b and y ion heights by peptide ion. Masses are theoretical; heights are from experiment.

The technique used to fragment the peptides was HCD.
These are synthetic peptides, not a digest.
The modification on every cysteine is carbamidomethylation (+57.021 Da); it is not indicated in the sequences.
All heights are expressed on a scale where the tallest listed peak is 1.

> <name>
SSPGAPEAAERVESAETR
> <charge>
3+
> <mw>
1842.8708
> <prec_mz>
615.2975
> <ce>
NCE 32
mass Abund ion
175.071 0.04 b2
175.119 0.02 y1
276.167 0.11 y2
329.146 0.01 b4
400.183 0.02 b5
474.249 0.02 y8++
563.278 0.03 y5
574.289 0.02 y10++
609.807 0.12 y11++
674.329 0.09 y12++
722.855 1.00 y13++
758.374 0.15 y14++
786.884 0.52 y15++
835.411 0.35 y16++

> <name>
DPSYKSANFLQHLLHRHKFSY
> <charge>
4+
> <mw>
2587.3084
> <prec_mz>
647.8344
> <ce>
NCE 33
mass Abund ion
182.081 0.98 y1
213.087 0.63 b2
269.113 0.65 y2
300.119 0.54 b3
416.182 0.10 y3
419.222 0.02 y6++
432.198 0.12 b8++
446.579 0.21 y10+++
463.182 0.06 b4
487.751 0.15 y7++
489.265 0.04 y11+++
505.733 0.10 b9++
526.960 0.13 y12+++
544.293 0.35 y8++
575.983 0.12 y13+++
600.835 0.37 y9++
613.997 0.08 y14+++
637.676 0.06 y15+++
666.687 0.13 y16+++
669.365 1.00 y10++
678.309 0.04 b6
681.336 0.15 y5
682.354 0.08 b17+++
694.833 0.04 b12++
709.385 0.44 y17+++
733.394 0.63 y11++
749.346 0.08 b7
763.740 0.19 y18+++
789.936 0.54 y12++
792.750 0.42 y19+++
825.101 0.04 y20+++
837.437 0.13 y6
863.470 0.23 y13++
920.492 0.19 y14++
956.010 0.12 y15++
974.495 0.25 y7
999.526 0.63 y16++
1010.458 0.13 b9
1063.574 0.15 y17++
1087.580 0.19 y8
1200.664 0.08 y9

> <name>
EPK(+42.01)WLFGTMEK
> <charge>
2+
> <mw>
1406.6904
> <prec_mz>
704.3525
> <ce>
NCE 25
mass Abund ion
147.113 0.06 y1
276.155 0.06 y2
397.208 0.03 b3
407.196 0.08 y3
508.244 0.05 y4
565.265 1.00 y5
591.305 0.39 y9++
639.831 0.06 y10++
712.333 0.69 y6
825.417 0.73 y7
1011.497 0.51 y8
1181.602 0.07 y9